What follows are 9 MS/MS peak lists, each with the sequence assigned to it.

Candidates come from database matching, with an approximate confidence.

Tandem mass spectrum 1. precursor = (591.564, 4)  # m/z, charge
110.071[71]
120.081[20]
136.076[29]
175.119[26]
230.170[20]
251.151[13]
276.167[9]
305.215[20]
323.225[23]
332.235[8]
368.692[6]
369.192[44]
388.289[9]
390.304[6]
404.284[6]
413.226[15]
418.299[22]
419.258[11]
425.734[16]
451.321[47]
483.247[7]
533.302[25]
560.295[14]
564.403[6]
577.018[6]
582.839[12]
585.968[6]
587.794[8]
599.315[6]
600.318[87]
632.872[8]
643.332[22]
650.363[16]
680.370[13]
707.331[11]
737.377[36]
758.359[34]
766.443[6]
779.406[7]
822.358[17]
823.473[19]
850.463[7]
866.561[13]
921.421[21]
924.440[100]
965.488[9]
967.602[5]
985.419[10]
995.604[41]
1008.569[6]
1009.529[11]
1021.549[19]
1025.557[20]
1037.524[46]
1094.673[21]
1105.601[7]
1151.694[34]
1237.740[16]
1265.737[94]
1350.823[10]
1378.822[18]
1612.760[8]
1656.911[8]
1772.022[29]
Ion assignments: 175.119: y1 +R | 276.167: y2 +T | 413.226: y3 +H | 560.295: y4 +F | 707.331: y5 +M[Oxidation] | 822.358: y6 +D | 985.419: y7 +Y | 965.488: y13²⁺ | 866.561: b2 +[TMTpro]-EK[TMTpro] | 995.604: b3 +E | 1094.673: b4 +V | 1151.694: b5 +G | 1265.737: b6 +N | 1378.822: b7 +L | 1656.911: b9 +YD | 643.332: y5-CH4SO | 758.359: y6-CH4SO | 921.421: y7-CH4SO | 967.602: a3 | 1237.740: a6 | 1350.823: a7 | 110.071: Imm-H | 120.081: Imm-F | 136.076: Imm-Y | 305.215: tag ion
Peptide: [TMTpro]-EK[TMTpro]EVGNLYDM[Oxidation]FHTR
Est. probability: 99%
Share of listed intensity explained: 44%
Protein's organism: Mus musculus

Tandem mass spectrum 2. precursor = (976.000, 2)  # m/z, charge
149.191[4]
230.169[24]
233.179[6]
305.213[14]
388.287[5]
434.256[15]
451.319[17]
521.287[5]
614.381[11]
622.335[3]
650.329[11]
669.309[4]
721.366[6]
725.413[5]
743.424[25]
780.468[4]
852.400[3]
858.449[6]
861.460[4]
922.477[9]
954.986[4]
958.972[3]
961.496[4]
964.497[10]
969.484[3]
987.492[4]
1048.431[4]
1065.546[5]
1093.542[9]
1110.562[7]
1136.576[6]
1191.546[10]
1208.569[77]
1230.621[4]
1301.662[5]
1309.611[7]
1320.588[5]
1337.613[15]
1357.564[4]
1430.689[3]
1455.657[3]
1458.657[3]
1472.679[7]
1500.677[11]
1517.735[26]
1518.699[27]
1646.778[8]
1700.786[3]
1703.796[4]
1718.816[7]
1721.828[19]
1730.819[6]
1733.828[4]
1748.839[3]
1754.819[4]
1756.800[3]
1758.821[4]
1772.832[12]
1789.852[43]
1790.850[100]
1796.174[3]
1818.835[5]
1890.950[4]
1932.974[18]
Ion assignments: 451.319: y1 +K[TMTpro] | 614.381: y2 +Y | 743.424: y3 +E | 858.449: y4 +D | 987.492: y5 +E | 1230.621: y7 +SR | 1301.662: y8 +A | 1517.735: y10 +SE | 434.256: b1 +[TMTpro]-E | 521.287: b2 +S | 650.329: b3 +E | 721.366: b4 +A | 964.497: b6 +SR | 1093.542: b7 +E | 1208.569: b8 +D | 1337.613: b9 +E | 669.309: b9²⁺ | 1500.677: b10 +Y | 725.413: y3-H2O | 969.484: y5-H2O | 1191.546: b8-NH3 | 1320.588: b9-NH3 | 622.335: a3 | 1065.546: a7 | 1309.611: a9 | 1472.679: a10 | 305.213: tag ion
Peptide: [TMTpro]-ESEASREDEYK[TMTpro]
Est. probability: 99%
Share of listed intensity explained: 46%
Protein's organism: Mus musculus

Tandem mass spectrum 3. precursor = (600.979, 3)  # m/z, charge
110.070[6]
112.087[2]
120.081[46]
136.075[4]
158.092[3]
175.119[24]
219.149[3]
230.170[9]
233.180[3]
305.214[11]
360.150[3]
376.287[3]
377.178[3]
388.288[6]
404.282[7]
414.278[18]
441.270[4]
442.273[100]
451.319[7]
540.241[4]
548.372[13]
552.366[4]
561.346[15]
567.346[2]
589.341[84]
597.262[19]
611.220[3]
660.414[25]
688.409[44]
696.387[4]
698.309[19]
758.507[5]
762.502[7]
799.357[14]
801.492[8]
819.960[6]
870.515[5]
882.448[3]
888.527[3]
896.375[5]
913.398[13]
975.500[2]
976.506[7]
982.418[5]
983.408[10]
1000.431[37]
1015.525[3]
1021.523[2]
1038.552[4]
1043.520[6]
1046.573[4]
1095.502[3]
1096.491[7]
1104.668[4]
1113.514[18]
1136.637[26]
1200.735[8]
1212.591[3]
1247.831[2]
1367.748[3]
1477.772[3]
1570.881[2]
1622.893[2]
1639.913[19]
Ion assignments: 175.119: y1 +R | 377.178: y3 +SD | 540.241: y4 +Y | 597.262: y5 +G | 698.309: y6 +T | 799.357: y7 +T | 913.398: y8 +N | 1000.431: y9 +S | 1113.514: y10 +I | 1212.591: y11 +V | 442.273: b1 +[TMTpro]-H | 589.341: b2 +F | 688.409: b3 +V | 801.492: b4 +I | 888.527: b5 +S | 158.092: y1-NH3 | 360.150: y3-NH3 | 896.375: y8-NH3 | 982.418: y9-H2O | 983.408: y9-NH3 | 1095.502: y10-H2O | 1096.491: y10-NH3 | 870.515: b5-H2O | 414.278: a1 | 561.346: a2 | 660.414: a3 | 110.070: Imm-H | 112.087: Imm-R-NH3 | 120.081: Imm-F | 136.075: Imm-Y | 305.214: tag ion
Peptide: [TMTpro]-HFVISNTTGYSDR
Est. probability: 99%
Share of listed intensity explained: 75%
Protein's organism: Mus musculus

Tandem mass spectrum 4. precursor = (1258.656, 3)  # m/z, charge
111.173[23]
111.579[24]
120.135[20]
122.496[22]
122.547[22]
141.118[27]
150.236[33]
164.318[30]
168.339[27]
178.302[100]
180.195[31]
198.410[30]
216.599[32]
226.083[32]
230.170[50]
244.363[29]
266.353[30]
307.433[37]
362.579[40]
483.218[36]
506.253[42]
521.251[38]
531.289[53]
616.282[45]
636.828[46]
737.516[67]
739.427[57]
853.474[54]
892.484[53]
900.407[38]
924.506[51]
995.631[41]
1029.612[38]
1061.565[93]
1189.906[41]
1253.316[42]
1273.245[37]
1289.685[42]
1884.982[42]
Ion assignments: 739.427: y4 | 853.474: y5 +N | 924.506: y6 +A | 1061.565: y7 +H | 531.289: y7²⁺ | 1289.685: y9 +LD | 737.516: b1 +[+304.2071]-K[+304.2071] | 1029.612: b3 +YE | 892.484: b10²⁺ | 1884.982: b11 +T | 636.828: y9-NH3²⁺
Peptide: [+304.2071]-K[+304.2071]YESAYGTQFTPC[+45.9877]QLLLDHANNSSK[+304.2071]
Est. probability: 90%
Protein's organism: Mus musculus

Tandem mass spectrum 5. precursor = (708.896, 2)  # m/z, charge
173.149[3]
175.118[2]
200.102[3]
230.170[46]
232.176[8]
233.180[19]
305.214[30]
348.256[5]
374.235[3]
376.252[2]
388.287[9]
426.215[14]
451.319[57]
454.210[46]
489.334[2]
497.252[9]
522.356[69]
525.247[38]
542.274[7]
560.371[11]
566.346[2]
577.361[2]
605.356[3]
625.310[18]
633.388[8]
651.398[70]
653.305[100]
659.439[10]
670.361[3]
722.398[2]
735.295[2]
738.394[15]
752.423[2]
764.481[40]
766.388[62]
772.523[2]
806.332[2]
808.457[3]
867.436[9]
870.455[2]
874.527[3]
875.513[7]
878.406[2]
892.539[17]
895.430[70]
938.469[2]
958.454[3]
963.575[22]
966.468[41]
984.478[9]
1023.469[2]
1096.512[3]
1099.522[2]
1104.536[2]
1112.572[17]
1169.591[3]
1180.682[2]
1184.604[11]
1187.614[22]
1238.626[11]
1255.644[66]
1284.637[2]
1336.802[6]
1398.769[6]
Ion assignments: 451.319: y1 +K[+304.2071] | 522.356: y2 +A | 651.398: y3 +E | 764.481: y4 +I | 892.539: y5 +Q | 963.575: y6 +A | 454.210: b1 +[+304.2071]-C[+45.9877] | 525.247: b2 +A | 653.305: b3 +Q | 766.388: b4 +I | 895.430: b5 +E | 966.468: b6 +A | 633.388: y3-H2O | 374.235: y4-NH3²⁺ | 874.527: y5-H2O | 875.513: y5-NH3 | 878.406: b5-NH3 | 426.215: a1 | 497.252: a2 | 625.310: a3 | 738.394: a4 | 867.436: a5 | 938.469: a6 | 200.102: int AQ | 305.214: tag ion
Peptide: [+304.2071]-C[+45.9877]AQIEAK[+304.2071]
Est. probability: 90%
Protein's organism: Mus musculus

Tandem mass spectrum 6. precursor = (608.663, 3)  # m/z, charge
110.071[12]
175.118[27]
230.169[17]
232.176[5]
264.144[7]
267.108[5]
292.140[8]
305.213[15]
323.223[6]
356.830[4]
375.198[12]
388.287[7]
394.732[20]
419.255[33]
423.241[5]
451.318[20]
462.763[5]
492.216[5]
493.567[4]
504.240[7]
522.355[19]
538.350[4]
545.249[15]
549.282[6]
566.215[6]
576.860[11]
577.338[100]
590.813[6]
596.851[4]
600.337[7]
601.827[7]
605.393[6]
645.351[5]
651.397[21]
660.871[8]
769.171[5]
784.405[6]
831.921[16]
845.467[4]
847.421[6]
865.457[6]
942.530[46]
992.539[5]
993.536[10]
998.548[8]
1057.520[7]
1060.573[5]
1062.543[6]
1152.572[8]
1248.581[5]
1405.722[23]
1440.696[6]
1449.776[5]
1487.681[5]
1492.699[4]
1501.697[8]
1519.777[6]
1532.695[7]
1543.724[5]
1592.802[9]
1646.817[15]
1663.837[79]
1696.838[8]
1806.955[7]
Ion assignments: 175.118: y1 +R | 375.198: y3 +AE | 504.240: y4 +E | 1405.722: y9 | 419.255: b1 +[TMTpro]-N | 645.351: b3 +PE | 660.871: b6²⁺ +NK[TMTpro]E | 1449.776: b7 +E | 305.213: tag ion
Peptide: [TMTpro]-NPENK[TMTpro]EEAER
Est. probability: 95%
Share of listed intensity explained: 17%

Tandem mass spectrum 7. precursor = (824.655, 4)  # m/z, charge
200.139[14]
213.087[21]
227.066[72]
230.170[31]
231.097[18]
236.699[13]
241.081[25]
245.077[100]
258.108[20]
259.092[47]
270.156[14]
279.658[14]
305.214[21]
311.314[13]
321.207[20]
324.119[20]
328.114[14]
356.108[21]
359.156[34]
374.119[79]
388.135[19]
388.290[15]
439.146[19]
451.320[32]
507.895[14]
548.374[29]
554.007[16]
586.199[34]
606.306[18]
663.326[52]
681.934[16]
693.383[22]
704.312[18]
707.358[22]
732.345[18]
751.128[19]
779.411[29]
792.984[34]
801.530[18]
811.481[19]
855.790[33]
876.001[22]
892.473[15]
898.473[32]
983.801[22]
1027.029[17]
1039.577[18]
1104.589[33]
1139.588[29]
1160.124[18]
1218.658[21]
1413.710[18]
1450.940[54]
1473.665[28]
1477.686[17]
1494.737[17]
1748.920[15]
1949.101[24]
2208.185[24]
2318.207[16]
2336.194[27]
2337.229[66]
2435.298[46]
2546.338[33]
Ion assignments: 451.320: y1 +K[TMTpro] | 548.374: y2 +P | 801.530: y4 +PR | 681.934: y6²⁺ +EK[TMTpro] | 1949.101: y11 | 1039.577: y12²⁺ +E | 693.383: y12³⁺ | 2336.194: y14 +EE | 779.411: y14³⁺ | 2435.298: y15 +V | 245.077: b2 +[Acetyl]-SD | 374.119: b3 +E | 2318.207: y14-H2O | 2546.338: y16-NH3 | 227.066: b2-H2O | 356.108: b3-H2O | 586.199: b5-H2O | 359.156: int TEQ | 388.135: int EEE | 305.214: tag ion
Peptide: [Acetyl]-SDEETEQVEEEAQEEEEK[TMTpro]PRPK[TMTpro]
Est. probability: 90%
Share of listed intensity explained: 40%
Protein's organism: Mus musculus

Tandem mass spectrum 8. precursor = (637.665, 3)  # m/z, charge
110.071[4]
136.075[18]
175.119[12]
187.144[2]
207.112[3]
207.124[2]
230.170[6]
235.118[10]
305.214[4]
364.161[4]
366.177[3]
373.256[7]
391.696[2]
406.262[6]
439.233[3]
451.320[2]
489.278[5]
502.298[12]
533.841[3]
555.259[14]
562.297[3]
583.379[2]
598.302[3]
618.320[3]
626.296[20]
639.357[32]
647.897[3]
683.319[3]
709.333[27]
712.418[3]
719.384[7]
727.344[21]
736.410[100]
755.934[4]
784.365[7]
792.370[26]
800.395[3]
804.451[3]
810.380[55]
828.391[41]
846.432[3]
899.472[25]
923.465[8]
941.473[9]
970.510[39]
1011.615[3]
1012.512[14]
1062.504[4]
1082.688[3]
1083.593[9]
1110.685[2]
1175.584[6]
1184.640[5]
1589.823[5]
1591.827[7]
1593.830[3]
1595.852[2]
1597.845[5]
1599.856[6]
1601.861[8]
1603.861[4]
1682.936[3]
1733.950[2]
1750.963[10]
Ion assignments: 175.119: y1 +R | 373.256: y3 +VV | 502.298: y4 +E | 639.357: y5 +H | 736.410: y6 +P | 899.472: y7 +Y | 970.510: y8 +A | 1083.593: y9 +I | 1184.640: y10 +T | 406.262: b1 +[+304.2071]-T | 555.259: b2 +C[+45.9877] | 626.296: b3 +A | 727.344: b4 +T | 828.391: b5 +T | 941.473: b6 +I | 1012.512: b7 +A | 1175.584: b8 +Y | 719.384: y6-NH3 | 709.333: b4-H2O | 810.380: b5-H2O | 923.465: b6-H2O | 598.302: a3 | 800.395: a5 | 207.124: int PH-CO | 235.118: int PH | 364.161: int PHE | 366.177: int HEV | 562.297: int PHEVV | 110.071: Imm-H | 136.075: Imm-Y | 305.214: tag ion
Peptide: [+304.2071]-TC[+45.9877]ATTIAYPHEVVR
Est. probability: 90%
Protein's organism: Mus musculus

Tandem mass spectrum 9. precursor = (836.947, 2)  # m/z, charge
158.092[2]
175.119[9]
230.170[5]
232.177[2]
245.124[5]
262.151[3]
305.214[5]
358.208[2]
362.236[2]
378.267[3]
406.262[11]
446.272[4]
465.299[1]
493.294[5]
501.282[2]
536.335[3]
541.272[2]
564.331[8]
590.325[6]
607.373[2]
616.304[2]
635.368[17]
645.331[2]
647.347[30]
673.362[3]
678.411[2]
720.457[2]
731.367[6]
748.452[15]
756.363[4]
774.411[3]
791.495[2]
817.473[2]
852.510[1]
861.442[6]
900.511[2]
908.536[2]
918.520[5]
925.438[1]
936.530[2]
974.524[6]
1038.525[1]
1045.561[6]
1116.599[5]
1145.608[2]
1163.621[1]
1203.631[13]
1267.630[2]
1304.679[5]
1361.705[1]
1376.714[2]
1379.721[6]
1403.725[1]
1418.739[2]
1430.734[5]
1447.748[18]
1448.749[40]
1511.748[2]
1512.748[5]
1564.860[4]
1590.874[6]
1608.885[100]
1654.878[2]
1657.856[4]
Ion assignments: 175.119: y1 +R | 262.151: y2 +S | 446.272: y4 +AI | 590.325: y6 +GS | 925.438: y9 +STM[Oxidation] | 1038.525: y10 +L | 1267.630: y13 +SAA | 406.262: b1 +[TMTpro]-T | 493.294: b2 +S | 564.331: b3 +A | 635.368: b4 +A | 748.452: b5 +L | 936.530: b7 +ST | 158.092: y1-NH3 | 245.124: y2-NH3 | 358.208: y3-NH3 | 673.362: y7-CH4SO | 774.411: y8-CH4SO | 861.442: y9-CH4SO | 974.524: y10-CH4SO | 1045.561: y11-CH4SO | 1116.599: y12-CH4SO | 1203.631: y13-CH4SO | 817.473: b6-H2O | 918.520: b7-H2O | 1163.621: b10-CH4SO | 378.267: a1 | 465.299: a2 | 536.335: a3 | 607.373: a4 | 720.457: a5 | 908.536: a7 | 305.214: tag ion
Peptide: [TMTpro]-TSAALSTM[Oxidation]GSAISR
Est. probability: 99%
Share of listed intensity explained: 37%
Protein's organism: Mus musculus

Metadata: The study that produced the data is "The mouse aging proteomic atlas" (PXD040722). In terms of species, the sample is from Mus musculus. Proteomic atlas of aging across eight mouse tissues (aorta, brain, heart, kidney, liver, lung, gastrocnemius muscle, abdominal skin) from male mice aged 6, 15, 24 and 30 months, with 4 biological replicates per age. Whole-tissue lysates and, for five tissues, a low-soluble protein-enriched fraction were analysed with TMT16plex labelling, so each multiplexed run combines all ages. For digestion, trypsin was used. The instrument used was Orbitrap Fusion Lumos.